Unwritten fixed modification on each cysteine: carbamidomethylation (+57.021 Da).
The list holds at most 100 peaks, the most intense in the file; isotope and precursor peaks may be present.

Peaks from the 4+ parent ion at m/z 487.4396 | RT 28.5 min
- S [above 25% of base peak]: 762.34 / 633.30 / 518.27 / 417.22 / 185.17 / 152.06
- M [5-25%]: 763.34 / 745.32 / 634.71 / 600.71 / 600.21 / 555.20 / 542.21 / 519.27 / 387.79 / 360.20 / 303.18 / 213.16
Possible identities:
1) M[+15.9949]GSHDDHSAEDCATGQGR (confidence 0.60)
Observed mass: 1945.729 Da
Ions assigned: 360.20 [y3]; 417.22 [y4]; 518.27 [y5]; 519.27 [y5 13C]

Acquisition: The study's record names Alteromonas macleodii and Ruegeria pomeroyi DSS-3. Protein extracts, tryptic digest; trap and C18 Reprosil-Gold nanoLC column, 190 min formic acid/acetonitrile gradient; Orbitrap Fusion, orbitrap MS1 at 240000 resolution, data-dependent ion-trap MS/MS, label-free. Proteins were cut into peptides with trypsin. The mass spectrometer used for acquisition was Orbitrap Fusion.